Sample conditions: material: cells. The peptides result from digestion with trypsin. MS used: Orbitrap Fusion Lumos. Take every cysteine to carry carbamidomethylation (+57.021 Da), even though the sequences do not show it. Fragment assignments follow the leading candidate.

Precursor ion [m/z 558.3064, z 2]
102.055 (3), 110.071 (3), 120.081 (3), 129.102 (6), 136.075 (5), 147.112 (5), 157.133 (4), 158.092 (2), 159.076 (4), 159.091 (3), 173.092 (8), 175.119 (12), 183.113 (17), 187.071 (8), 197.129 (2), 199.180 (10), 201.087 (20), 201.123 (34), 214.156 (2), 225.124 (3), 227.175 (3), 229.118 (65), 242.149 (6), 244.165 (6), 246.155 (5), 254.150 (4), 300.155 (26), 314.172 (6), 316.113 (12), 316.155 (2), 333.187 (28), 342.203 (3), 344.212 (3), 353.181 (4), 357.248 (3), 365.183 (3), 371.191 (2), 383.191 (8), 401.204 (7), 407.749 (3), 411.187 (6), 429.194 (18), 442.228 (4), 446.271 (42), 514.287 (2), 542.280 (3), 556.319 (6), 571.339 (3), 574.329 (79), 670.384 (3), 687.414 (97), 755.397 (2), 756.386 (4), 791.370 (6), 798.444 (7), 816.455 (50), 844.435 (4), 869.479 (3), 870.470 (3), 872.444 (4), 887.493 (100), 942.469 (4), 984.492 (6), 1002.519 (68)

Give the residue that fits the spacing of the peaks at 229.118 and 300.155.
Gap: 71.037 | Match: alanine (A) | Residue mass: 71.037

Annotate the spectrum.
887.493 (y8+); 687.414 (y6+); 574.329 (y5+); 1002.519 (y9+); 229.118 (b2+); 816.455 (y7+); 446.271 (y4+); 201.123 (a2+); 333.187 (y3+); 300.155 (b3+); 201.087 (int AE); 429.194 (b4+); 316.113 (int DAE); 175.119 (y1+); 187.071 (int DA); 173.092 (int AE-CO); 798.444 (y7-H2O+); 401.204 (a4+); 314.172 (int AEL); 411.187 (b4-H2O+); 556.319 (y5-H2O+); 242.149 (int LQ); 246.155 (y2+); 353.181 (int ELQ-H2O); 159.076 (int SA); 442.228 (int AELQ); 542.280 (b5+); 869.479 (y8-H2O+); 102.055 (imm. E); 670.384 (y6-NH3+); 344.212 (y6++); 371.191 (int ELQ); 514.287 (a5+); 214.156 (int LQ-CO); 158.092 (y1-NH3+)

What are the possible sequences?
LDAELQLSAR
Match probability: 99%

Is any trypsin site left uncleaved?
It has none.

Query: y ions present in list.
y1, y2, y3, y4, y5, y6, y7, y8 and y9.

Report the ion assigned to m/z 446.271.
At m/z 446.271 the ion is y4+, which denotes the last 4 residues (LSAR), charge 1+.

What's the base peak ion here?
The m/z 887.493 peak is y8+, meaning the last 8 residues (AELQLSAR), charge 1+.